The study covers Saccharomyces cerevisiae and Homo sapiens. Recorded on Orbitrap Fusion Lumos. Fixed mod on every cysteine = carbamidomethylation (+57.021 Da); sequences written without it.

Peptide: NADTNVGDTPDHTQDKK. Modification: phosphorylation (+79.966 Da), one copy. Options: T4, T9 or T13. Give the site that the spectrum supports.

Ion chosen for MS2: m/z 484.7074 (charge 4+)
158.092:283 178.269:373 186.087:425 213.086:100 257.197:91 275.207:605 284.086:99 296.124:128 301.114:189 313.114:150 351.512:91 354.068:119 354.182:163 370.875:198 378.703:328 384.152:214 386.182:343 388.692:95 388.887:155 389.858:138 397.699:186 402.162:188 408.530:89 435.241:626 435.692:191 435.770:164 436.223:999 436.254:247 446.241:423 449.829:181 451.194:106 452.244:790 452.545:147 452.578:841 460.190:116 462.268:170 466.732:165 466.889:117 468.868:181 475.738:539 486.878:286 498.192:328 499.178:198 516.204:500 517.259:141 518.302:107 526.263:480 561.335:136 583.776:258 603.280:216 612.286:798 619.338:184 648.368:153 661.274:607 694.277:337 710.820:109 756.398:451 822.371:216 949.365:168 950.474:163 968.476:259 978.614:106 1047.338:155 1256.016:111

The location is T9: NADTNVGDT[Phospho]PDHTQDKK. Localization to T9 is in line with y6^2 at 378.703, y6 at 756.398 and y8 at 968.476; localization to T13 is not. b4 at 402.162, b5 at 516.204 and y11^2 at 661.274 can be matched with the modification on T9, but not with it on T4.

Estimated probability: 99%
Assignments: 158.092 = a2; 186.087 = b2; 213.086 = internal-PD; 257.197 = y2-18; 275.207 = y2; 284.086 = b3-17; 301.114 = b3; 354.068 = internal-GDT[Phospho]; 378.703 = y6^2; 384.152 = b4-18; 402.162 = b4; 451.194 = internal-PDHT; 475.738 = y8-18^2; 498.192 = b5-18; 499.178 = b5-17; 516.204 = b5; 526.263 = y9-98^2; 583.776 = y10-98^2; 612.286 = y11-98^2; 619.338 = y5; 661.274 = y11^2; 694.277 = internal-PDHTQD; 756.398 = y6; 950.474 = y8-18; 968.476 = y8